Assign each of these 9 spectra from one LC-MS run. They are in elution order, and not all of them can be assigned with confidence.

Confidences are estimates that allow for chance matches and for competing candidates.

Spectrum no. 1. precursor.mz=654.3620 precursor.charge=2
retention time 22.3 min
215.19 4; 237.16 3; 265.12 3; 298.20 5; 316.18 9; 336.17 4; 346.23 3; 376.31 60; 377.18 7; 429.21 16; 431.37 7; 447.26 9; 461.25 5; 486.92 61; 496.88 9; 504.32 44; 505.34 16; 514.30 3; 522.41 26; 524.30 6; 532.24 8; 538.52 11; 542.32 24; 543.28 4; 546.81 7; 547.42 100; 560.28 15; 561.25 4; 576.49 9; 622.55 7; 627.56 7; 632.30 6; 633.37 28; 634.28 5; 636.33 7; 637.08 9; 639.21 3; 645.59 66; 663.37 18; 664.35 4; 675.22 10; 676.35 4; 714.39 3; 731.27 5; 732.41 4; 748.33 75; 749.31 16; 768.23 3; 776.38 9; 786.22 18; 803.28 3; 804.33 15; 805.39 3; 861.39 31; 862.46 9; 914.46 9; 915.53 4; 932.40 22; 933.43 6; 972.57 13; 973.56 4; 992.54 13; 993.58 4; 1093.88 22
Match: TITMLDEQK[+229.1629]
Match confidence: high
Peaks accounted for: [(215.19, "b2"), (298.20, "b3-H2O"), (316.18, "b3"), (376.31, "y1"), (377.18, "y1 13C"), (429.21, "b4-H2O"), (431.37, "y5++"), (447.26, "b4"), (496.88, "y6++"), (504.32, "y2"), (505.34, "y2 13C"), (542.32, "b5-H2O"), (543.28, "b5-H2O 13C"), (547.42, "y7++"), (560.28, "b5"), (561.25, "b5 13C"), (633.37, "y3"), (634.28, "y3 13C"), (645.59, "parent-H2O++"), (675.22, "b6"), (676.35, "b6 13C"), (731.27, "y4-NH3"), (748.33, "y4"), (749.31, "y4 13C"), (776.38, "a7"), (804.33, "b7"), (805.39, "b7 13C"), (861.39, "y5"), (862.46, "y5 13C"), (914.46, "b8-H2O"), (932.40, "b8"), (933.43, "b8 13C"), (992.54, "y6"), (993.58, "y6 13C")]

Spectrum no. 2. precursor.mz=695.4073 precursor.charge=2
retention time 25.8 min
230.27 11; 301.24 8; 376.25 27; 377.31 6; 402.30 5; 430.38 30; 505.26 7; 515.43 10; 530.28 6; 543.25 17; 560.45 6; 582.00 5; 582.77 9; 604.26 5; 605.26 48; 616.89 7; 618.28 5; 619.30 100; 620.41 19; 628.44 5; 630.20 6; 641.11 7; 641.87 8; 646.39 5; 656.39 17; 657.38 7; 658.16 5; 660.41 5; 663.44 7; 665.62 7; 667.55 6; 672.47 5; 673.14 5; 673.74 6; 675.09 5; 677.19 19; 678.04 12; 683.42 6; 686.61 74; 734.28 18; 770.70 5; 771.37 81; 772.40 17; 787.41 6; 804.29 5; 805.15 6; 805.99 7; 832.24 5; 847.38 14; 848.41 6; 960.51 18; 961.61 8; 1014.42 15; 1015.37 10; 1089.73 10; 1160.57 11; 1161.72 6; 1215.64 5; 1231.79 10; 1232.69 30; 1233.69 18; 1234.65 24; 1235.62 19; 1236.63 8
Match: [+229.1629]-AELLDNEK[+229.1629]
Match confidence: high
Peaks accounted for: [(301.24, "b1"), (376.25, "y1"), (377.31, "y1 13C"), (402.30, "a2"), (430.38, "b2"), (505.26, "y2"), (543.25, "b3"), (619.30, "y3"), (620.41, "y3 13C"), (628.44, "a4"), (656.39, "b4"), (657.38, "b4 13C"), (686.61, "parent-H2O++"), (734.28, "y4"), (771.37, "b5"), (772.40, "b5 13C"), (847.38, "y5"), (848.41, "y5 13C"), (960.51, "y6"), (961.61, "y6 13C"), (1014.42, "b7"), (1015.37, "b7 13C"), (1089.73, "y7")]

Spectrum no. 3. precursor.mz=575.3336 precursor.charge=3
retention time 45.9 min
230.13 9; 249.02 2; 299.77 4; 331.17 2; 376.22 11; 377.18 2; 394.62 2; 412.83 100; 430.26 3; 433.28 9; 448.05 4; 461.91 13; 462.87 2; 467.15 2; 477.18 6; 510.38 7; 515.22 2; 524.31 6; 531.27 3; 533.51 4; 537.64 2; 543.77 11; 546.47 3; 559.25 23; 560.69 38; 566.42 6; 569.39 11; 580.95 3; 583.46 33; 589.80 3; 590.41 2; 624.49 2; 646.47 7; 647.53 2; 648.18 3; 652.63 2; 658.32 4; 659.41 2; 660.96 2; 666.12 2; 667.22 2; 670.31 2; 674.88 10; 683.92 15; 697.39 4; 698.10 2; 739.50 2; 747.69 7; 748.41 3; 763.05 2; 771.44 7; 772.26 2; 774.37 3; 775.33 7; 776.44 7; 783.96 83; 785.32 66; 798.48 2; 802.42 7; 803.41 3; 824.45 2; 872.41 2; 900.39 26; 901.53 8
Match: unidentified

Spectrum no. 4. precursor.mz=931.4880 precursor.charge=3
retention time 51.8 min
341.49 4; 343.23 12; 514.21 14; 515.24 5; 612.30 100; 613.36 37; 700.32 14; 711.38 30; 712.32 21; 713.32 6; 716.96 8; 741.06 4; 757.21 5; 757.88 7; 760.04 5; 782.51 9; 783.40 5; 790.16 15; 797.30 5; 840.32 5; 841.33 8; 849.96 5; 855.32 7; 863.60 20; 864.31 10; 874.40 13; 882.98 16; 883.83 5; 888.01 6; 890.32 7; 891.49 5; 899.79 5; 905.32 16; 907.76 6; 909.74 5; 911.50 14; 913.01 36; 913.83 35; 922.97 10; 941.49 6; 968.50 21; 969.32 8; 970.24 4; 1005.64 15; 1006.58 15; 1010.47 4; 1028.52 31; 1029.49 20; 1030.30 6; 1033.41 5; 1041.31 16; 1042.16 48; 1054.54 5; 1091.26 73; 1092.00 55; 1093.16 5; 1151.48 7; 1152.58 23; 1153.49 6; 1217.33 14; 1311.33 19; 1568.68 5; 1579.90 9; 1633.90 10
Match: [+229.1629]-NAVGEGPSSPPQEVFVGEAVPTAAPR
Match confidence: high
Peaks accounted for: [(343.23, "y3"), (514.21, "b3"), (612.30, "y6"), (613.36, "y6 13C"), (700.32, "b5"), (711.38, "y7"), (782.51, "y8"), (783.40, "y8 13C"), (790.16, "b14++"), (863.60, "b15++"), (874.40, "y17-NH3++ or y17-H2O++"), (882.98, "y17++"), (911.50, "y9"), (913.01, "b16++"), (941.49, "b8"), (968.50, "y10"), (969.32, "y10 13C"), (1010.47, "b9-H2O"), (1028.52, "b9"), (1029.49, "b9 13C"), (1041.31, "b19++"), (1091.26, "b20++")]

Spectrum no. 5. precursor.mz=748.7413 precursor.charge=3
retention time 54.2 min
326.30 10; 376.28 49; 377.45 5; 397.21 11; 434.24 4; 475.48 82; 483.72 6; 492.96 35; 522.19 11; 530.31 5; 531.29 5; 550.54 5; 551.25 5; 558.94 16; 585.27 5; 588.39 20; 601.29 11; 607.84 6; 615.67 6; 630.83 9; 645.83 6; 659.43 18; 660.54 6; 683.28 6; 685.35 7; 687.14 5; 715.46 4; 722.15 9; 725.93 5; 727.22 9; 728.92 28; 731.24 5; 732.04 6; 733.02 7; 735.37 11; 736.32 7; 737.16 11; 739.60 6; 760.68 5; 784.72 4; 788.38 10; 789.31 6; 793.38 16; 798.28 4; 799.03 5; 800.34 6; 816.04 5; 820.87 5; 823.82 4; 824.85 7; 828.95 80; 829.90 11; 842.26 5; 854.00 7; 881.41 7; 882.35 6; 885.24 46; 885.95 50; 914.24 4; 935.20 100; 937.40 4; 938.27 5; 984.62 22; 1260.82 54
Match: [+229.1629]-VQVQ[+0.9840]DNEGC[+57.0215]PVEALVK[+229.1629]
Match confidence: low
Close rivals: [+229.1629]-VQ[+0.9840]VQDNEGC[+57.0215]PVEALVK[+229.1629], low; [+229.1629]-VQVQDN[+0.9840]EGC[+57.0215]PVEALVK[+229.1629], very low
These differ only in where the modification sits.
Peaks accounted for (top candidate): [(376.28, "y1"), (377.45, "y1 13C"), (475.48, "y2"), (492.96, "y7++"), (522.19, "b7++"), (588.39, "y3"), (601.29, "y9++"), (630.83, "b9++"), (659.43, "y4"), (660.54, "y4 13C"), (685.35, "b4"), (728.92, "b11++"), (788.38, "y5"), (789.31, "y5 13C"), (793.38, "b12++"), (800.34, "b5"), (828.95, "b13++"), (885.24, "b14++"), (935.20, "b15++"), (984.62, "y7")]

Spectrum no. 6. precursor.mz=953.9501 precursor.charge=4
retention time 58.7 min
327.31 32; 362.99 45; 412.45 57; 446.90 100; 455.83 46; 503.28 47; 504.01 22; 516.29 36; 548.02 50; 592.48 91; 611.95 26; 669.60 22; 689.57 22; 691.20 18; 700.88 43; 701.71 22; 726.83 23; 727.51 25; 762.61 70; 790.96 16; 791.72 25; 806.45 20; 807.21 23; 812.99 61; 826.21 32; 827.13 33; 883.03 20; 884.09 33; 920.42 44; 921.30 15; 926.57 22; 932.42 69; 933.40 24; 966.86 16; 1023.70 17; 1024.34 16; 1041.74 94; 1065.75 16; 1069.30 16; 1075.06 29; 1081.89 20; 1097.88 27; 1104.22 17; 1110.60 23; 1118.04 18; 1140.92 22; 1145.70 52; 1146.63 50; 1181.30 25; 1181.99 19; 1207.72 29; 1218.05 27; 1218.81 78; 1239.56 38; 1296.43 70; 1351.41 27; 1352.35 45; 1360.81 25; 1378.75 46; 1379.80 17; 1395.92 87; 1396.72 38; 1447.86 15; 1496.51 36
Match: [+229.1629]-ASAGHAVSIAQDDAGADDWETDPDFVNDVSEK[+229.1629] with a sodium ion in place of a proton (+21.982 Da); the site is not settled
Match confidence: fairly high
Peaks accounted for: [(327.31, "b5++"), (362.99, "b6++"), (412.45, "b7++"), (455.83, "b8++"), (516.29, "b4"), (548.02, "b10++"), (592.48, "y3"), (611.95, "b11++"), (669.60, "b12++"), (691.20, "y4"), (726.83, "b13++"), (762.61, "b14++"), (790.96, "b15++"), (806.45, "y5"), (826.21, "b16++"), (884.09, "b17++"), (920.42, "y6"), (921.30, "y6 13C"), (1023.70, "b9"), (1081.89, "y16++"), (1145.70, "y18++"), (1181.30, "y19++"), (1218.05, "b22++"), (1296.43, "y21++"), (1378.75, "y10"), (1379.80, "y10 13C"), (1395.92, "y23++")]

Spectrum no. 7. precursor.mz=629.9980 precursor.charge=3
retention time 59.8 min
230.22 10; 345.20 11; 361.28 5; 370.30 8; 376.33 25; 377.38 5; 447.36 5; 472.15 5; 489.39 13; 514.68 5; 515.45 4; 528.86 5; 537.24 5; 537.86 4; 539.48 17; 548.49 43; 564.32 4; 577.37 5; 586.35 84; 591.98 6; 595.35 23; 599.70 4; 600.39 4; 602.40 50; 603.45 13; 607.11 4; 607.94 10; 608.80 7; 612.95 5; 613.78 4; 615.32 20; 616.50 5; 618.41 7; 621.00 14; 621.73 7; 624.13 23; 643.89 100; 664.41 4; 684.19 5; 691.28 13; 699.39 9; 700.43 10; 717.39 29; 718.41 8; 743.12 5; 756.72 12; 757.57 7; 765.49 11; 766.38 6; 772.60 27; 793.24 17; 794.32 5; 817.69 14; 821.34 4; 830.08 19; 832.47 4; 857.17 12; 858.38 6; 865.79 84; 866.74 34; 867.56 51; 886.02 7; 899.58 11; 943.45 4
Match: unidentified

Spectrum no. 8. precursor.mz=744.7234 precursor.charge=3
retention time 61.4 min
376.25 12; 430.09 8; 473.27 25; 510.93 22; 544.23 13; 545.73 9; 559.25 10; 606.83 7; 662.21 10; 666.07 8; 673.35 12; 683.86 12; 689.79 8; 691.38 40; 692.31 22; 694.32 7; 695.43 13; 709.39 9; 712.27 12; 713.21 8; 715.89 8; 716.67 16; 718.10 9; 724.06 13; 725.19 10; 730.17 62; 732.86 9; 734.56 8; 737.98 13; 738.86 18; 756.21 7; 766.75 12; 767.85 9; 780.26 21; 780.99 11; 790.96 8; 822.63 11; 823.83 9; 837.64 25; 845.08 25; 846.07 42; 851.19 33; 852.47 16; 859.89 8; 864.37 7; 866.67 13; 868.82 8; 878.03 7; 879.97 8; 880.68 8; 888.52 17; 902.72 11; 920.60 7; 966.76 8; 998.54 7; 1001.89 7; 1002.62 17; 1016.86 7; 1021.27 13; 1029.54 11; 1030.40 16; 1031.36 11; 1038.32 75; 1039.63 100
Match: no reliable match

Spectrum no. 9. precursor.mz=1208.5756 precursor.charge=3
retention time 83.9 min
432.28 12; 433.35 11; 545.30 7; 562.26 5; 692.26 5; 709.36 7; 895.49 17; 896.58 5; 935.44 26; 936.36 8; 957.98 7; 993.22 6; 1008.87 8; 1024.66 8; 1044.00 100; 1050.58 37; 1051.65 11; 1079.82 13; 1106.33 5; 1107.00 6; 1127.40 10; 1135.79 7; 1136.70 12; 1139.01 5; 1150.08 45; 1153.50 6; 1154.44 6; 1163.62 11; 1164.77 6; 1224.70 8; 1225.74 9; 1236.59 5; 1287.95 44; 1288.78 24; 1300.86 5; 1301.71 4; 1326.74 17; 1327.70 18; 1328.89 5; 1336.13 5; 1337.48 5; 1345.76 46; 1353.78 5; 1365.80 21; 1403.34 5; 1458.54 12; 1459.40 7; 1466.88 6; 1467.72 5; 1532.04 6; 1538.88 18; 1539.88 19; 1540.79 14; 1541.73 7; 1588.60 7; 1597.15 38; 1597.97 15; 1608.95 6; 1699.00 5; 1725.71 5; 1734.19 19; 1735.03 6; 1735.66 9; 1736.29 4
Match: no reliable match

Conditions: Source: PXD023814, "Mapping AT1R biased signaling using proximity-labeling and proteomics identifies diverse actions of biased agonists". Species: Homo sapiens. Recorded for this sample: material: cells (streptavidin-enriched proximity-labeled proteins); genotype: doxycycline-inducible AT1R-APEX overexpression; extract: biotin-streptavidin enrichment; method: TMT multiplexed labeling, Orbitrap. Enzyme: trypsin. Frag. method: CID. Low-resolution MS/MS; allow 0.5 m/z on fragment masses.